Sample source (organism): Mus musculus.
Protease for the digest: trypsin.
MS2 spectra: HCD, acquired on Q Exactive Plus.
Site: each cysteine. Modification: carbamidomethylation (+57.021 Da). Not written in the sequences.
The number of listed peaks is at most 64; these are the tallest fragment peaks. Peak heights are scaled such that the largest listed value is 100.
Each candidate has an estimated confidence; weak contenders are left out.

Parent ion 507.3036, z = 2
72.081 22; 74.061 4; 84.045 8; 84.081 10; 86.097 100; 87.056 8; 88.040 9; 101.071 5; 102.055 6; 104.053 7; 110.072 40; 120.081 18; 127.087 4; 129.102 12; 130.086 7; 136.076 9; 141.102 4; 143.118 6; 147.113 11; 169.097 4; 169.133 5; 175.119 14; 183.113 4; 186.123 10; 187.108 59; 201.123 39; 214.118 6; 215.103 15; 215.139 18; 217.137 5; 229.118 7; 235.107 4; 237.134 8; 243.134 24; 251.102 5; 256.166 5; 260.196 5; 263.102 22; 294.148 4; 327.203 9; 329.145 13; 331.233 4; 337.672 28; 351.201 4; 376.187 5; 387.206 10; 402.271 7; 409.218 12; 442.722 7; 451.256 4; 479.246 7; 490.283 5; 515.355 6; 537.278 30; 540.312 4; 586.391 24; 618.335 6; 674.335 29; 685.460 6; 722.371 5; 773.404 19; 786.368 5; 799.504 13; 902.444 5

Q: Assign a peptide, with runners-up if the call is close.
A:
* DVNVAIAAIK (very strong)

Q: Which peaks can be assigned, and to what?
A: 72.081 -> imm(V); 84.081 -> imm(K-NH3); 86.097 -> imm(L/I); 87.056 -> imm(N); 88.040 -> a1; 129.102 -> y1-H2O; 130.086 -> y1-NH3; 147.113 -> y1; 187.108 -> a2; 215.103 -> b2; 256.166 -> internal-AIA; 260.196 -> y2; 327.203 -> internal-AIAA; 329.145 -> b3; 331.233 -> y3; 402.271 -> y4; 515.355 -> y5; 586.391 -> y6; 685.460 -> y7; 799.504 -> y8

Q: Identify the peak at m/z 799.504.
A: The peak at m/z 799.504 belongs to y8, i.e. the last 8 residues (NVAIAAIK), charge 1+.

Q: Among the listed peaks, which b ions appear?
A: b2 and b3.

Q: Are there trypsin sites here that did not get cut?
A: None were missed.